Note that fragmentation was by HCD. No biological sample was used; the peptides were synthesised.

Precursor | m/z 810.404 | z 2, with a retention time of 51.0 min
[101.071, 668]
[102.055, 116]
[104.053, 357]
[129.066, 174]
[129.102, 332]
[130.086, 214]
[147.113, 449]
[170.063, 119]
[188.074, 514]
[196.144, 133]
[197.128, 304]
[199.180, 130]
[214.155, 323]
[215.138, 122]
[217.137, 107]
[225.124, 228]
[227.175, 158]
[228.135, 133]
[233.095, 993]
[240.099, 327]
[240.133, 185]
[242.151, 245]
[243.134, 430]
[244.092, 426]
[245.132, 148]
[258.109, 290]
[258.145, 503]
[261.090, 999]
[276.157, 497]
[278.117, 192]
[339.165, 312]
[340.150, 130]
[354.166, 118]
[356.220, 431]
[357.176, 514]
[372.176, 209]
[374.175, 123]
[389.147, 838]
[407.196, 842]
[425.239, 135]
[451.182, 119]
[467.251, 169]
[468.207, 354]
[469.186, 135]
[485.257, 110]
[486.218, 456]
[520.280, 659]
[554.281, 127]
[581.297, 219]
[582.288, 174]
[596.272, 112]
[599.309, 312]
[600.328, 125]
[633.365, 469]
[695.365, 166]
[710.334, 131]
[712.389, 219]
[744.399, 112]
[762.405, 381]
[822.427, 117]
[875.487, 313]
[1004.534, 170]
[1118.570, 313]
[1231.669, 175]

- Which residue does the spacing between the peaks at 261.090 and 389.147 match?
  The distance between the peaks is 128.057, which fits the residue mass of glutamine (Q), 128.059.

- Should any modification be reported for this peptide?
  No modification to report.

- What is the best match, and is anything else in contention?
  MEQLNELELLMEK [near certain, 99%]

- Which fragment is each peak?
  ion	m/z
Imm-Q	101.071
Imm-E	102.055
Imm-M	104.053
y1-H2O	129.102
y1-NH3	130.086
y1	147.113
int(LL-CO)	199.180
int(QL-CO)	214.155
int(EL-CO)	215.138
int(LM-CO)	217.137
int(EL-H2O)	225.124
int(LL)	227.175
int(LN)	228.135
a2	233.095
int(EQ-H2O)	240.099
int(QL)	242.151
int(EL)	243.134
int(NE)	244.092
int(LM)	245.132
int(EQ)	258.109
y2-H2O	258.145
b2	261.090
y2	276.157
int(LNE-H2O)	339.165
int(ELE-H2O)	354.166
int(LEL)	356.220
int(LNE)	357.176
int(ELE)	372.176
int(LME)	374.175
b3	389.147
y3	407.196
int(ELEL)	485.257
int(NELE)	486.218
y4	520.280
y5	633.365
y6-H2O	744.399
y6	762.405
y7	875.487
y8	1004.534
y9	1118.570
y10	1231.669

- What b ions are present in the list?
  b2 and b3.

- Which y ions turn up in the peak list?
  y1, y2, y3, y4, y5, y6, y7, y8, y9 and y10.

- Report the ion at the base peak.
  For m/z 261.090, the assignment is b2: the first 2 residues (ME), charge 1+.

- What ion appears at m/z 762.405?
  m/z 762.405 is identified as y6, representing the last 6 residues (ELLMEK), charge 1+.